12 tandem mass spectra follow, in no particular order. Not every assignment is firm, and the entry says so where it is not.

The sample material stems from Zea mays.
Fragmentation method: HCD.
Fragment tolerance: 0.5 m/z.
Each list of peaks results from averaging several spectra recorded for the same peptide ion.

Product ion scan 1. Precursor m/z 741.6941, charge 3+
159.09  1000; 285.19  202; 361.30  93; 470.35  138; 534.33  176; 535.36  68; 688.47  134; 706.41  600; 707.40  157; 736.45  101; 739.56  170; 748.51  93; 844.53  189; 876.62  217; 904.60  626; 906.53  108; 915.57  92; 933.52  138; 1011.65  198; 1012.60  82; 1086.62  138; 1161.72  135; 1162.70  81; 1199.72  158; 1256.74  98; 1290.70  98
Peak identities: {"imm W": 159.09, "b_4": 470.35, "y_5": 534.33, "y_5 M+1": 535.36, "y_7-H2O": 688.47, "y_7": 706.41, "y_7 M+1": 707.40, "b_7-H2O": 739.56, "a_8": 876.62, "b_8": 904.60, "y_9-H2O": 915.57, "y_9": 933.52, "b_10": 1161.72, "b_10 M+1": 1162.70, "b_11": 1290.70}
Proposed sequence: RAELISSFWAENIGDSDANK, fairly high

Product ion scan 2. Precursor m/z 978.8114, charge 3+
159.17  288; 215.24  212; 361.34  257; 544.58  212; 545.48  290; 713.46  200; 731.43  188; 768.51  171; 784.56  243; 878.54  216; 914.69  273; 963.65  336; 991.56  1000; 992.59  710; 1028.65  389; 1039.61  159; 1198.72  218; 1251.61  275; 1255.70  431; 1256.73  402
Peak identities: {"y_3": 361.34, "b_6": 713.46, "y_6": 784.56, "y_17-H2O++": 963.65, "b_8": 991.56, "b_8 M+1": 992.59, "y_8": 1028.65, "y_10": 1198.72, "b_10": 1251.61, "y_11": 1255.70, "y_11 M+1": 1256.73}
Proposed sequence: LFHDSLDYPYVNNTGAVDEFYLLTK, fairly high

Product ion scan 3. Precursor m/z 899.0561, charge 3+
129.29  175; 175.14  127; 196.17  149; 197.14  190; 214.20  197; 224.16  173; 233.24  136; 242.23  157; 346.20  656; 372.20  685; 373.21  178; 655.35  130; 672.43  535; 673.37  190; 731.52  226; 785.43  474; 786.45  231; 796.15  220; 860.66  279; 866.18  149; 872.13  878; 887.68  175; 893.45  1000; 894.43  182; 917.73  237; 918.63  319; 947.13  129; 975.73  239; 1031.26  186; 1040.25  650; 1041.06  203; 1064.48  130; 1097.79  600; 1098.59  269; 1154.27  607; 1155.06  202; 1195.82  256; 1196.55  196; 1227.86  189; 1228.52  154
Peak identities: {"y_1": 175.14, "a_2": 214.20, "b_2-H2O": 224.16, "b_2": 242.23, "y_3": 346.20, "b_3-NH3": 372.20, "b_3-NH3 M+1": 373.21, "y_6-NH3": 655.35, "y_6": 672.43, "y_6 M+1": 673.37, "y_13++": 731.52, "y_7": 785.43, "y_7 M+1": 786.45, "y_14++": 796.15, "y_15++": 860.66, "precursor-H2O+++": 893.45, "b_16-H2O++": 947.13, "y_17++": 975.73, "y_18++": 1040.25, "y_19++": 1097.79, "y_20++": 1154.27, "y_21++": 1227.86}
Proposed sequence: QLM(+15.99)LDEDDEERFNGSDIPNDGNR, high

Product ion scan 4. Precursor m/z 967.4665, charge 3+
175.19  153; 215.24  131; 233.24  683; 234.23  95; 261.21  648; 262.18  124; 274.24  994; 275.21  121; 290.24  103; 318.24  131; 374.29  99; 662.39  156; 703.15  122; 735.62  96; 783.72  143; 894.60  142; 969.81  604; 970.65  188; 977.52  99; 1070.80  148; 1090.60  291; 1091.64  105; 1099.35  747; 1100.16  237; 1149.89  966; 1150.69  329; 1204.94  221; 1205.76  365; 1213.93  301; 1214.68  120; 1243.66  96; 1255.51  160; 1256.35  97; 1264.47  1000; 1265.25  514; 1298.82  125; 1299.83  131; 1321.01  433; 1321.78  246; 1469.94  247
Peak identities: {"y_1": 175.19, "a_2": 233.24, "b_2": 261.21, "y_2": 274.24, "b_3": 374.29, "y_6": 662.39, "y_13++": 783.72, "y_16++": 969.81, "y_8": 977.52, "y_18++": 1070.80, "y_9": 1090.60, "y_9 M+1": 1091.64, "y_19++": 1099.35, "y_20++": 1149.89, "y_10": 1205.76, "y_21++": 1213.93, "y_22++": 1264.47, "y_23++": 1321.01}
Proposed sequence: LFITQTGSDSWVGRFDLWESEGDVR, high

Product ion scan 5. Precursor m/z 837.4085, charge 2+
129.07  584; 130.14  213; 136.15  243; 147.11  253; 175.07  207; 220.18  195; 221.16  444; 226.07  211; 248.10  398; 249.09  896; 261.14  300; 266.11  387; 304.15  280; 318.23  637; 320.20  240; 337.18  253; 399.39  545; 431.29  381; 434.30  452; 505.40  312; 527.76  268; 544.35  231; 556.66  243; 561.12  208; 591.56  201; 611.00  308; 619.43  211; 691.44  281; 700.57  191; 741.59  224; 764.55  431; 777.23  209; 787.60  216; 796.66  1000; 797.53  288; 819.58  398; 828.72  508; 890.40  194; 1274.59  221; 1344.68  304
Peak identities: {"y_1-H2O": 129.07, "y_1": 147.11, "b_2-H2O": 248.10, "b_2-NH3": 249.09, "y_2": 261.14, "b_2": 266.11, "y_3": 318.23, "b_3-NH3": 320.20, "b_3": 337.18, "y_4": 431.29, "y_5": 544.35, "y_6": 691.44, "b_14++ or y_14-H2O++": 764.55, "precursor-H2O++": 828.72}
Proposed sequence: QHANANM(+15.99)TVM(+15.99)LIGNK, high

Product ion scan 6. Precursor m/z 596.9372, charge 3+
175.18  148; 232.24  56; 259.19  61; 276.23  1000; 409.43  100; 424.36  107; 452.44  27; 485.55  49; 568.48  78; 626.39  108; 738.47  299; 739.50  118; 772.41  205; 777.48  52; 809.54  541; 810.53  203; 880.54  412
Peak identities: {"y_1": 175.18, "y_2-NH3": 259.19, "y_2": 276.23, "y_6": 738.47, "y_6 M+1": 739.50, "b_7": 772.41, "y_7": 809.54, "y_7 M+1": 810.53, "y_8": 880.54}
Proposed sequence: M(+15.99)GHDLDSHAAIFSDTR, fairly high

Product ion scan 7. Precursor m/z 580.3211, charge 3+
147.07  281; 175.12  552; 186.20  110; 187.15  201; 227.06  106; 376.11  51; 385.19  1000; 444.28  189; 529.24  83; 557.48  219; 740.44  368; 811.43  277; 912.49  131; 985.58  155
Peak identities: {"y_1": 175.12, "y_3": 385.19, "b_10++": 557.48, "y_6": 740.44, "y_7": 811.43, "y_8": 912.49}
Proposed sequence: LEWVADLTANQIPLR, fairly high

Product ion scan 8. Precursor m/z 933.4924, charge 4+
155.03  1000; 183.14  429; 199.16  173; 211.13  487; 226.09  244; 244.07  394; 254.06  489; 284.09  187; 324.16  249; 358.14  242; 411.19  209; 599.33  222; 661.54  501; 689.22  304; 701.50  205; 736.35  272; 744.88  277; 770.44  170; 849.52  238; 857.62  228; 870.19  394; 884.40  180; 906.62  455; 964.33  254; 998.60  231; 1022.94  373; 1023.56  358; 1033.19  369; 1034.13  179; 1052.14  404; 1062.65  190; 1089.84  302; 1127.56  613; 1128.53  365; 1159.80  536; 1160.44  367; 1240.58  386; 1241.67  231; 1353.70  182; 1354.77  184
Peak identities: {"b_2": 155.03, "a_3 or y_2-H2O": 226.09, "y_2": 244.07, "b_3": 254.06, "y_3": 358.14, "y_5": 599.33, "b_19+++": 689.22, "y_6": 736.35, "y_7": 849.52, "y_8": 964.33, "y_26+++": 1023.56, "b_19++": 1033.19, "y_27+++": 1052.14, "b_20++ or y_28+++": 1089.84, "y_9": 1127.56, "y_9 M+1": 1128.53, "y_10": 1240.58, "y_10 M+1": 1241.67, "y_11": 1353.70, "y_11 M+1": 1354.77}
Proposed sequence: PGVPLISPPPHHDIYSIEDLAQ(+0.98)LIYDLHQINPK, fairly high

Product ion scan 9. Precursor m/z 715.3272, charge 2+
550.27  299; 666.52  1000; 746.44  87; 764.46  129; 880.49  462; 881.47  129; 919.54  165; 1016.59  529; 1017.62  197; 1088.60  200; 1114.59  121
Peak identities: {"b_5": 550.27, "precursor-H3PO4++": 666.52, "b_7": 746.44, "y_8": 880.49, "y_8 M+1": 881.47, "y_9-H3PO4": 919.54, "y_10-H3PO4": 1016.59, "b_11-H3PO4": 1088.60, "y_10": 1114.59}
Proposed sequence: NSNPHPVSSVS(+79.97)PK, low; or NSNPHPVSS(+79.97)VSPK, very low; or NSNPHPVS(+79.97)SVSPK, very low

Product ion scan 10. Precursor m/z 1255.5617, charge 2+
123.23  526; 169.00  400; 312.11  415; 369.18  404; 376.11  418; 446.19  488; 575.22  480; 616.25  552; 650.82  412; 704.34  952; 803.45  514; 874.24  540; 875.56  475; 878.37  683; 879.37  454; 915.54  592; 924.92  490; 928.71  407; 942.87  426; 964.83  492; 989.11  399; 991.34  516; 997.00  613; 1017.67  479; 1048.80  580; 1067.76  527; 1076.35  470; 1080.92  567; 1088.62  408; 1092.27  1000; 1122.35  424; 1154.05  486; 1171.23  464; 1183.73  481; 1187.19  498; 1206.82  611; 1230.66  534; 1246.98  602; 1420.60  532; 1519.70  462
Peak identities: {"b_3": 376.11, "y_4": 446.19, "y_5": 575.22, "b_5-H2O": 616.25, "y_6": 704.34, "y_7": 803.45, "y_16++ or y_8": 874.24, "b_7": 878.37, "b_7 M+1": 879.37, "b_8": 991.34, "y_13": 1420.60, "y_14": 1519.70}
Proposed sequence: LDM(+15.99)EEEDIVDNVM(+15.99)AAVEEAVEK, fairly high

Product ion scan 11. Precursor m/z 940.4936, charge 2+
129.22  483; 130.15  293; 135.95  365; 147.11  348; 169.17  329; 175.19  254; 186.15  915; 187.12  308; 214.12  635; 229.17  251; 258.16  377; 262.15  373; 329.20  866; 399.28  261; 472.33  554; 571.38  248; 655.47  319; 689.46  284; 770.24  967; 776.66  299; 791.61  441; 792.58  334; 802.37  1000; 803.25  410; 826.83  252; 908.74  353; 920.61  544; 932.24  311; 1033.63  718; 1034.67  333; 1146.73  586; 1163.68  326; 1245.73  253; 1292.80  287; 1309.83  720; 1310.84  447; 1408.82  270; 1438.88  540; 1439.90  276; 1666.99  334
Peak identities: {"y_1-H2O": 129.22, "imm Y": 135.95, "y_1": 147.11, "a_2": 186.15, "b_2": 214.12, "y_2": 262.15, "b_3": 329.20, "y_4": 472.33, "b_5": 571.38, "y_10++": 655.47, "y_12++": 776.66, "y_6": 791.61, "y_7": 920.61, "y_8": 1033.63, "y_8 M+1": 1034.67, "y_9": 1146.73, "b_10": 1245.73, "y_10-NH3": 1292.80, "y_10": 1309.83, "y_10 M+1": 1310.84, "b_11": 1408.82, "y_11": 1438.88, "y_11 M+1": 1439.90, "y_13": 1666.99}
Proposed sequence: NVDLEYLLERYPLDK, high

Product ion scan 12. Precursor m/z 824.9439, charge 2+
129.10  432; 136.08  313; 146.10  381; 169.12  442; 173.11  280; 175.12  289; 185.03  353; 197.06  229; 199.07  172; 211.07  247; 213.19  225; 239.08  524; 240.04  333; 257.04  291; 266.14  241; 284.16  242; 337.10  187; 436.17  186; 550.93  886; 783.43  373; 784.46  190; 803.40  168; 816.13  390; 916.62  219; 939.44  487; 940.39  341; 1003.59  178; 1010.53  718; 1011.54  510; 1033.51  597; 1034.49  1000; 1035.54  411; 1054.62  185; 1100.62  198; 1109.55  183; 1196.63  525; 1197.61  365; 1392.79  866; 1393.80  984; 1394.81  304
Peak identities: {"y_1": 175.12, "b_2-H2O": 239.08, "b_2": 257.04, "b_3-NH3": 337.10, "b_4-NH3": 436.17, "y_7": 783.43, "y_7 M+1": 784.46, "precursor-H2O++": 816.13, "y_9": 939.44, "y_9 M+1": 940.39, "y_10": 1010.53, "y_10 M+1": 1011.54, "y_11": 1109.55, "y_12": 1196.63, "y_12 M+1": 1197.61, "y_14": 1392.79}
Proposed sequence: QQPVSVAGVGSAVFFR, fairly high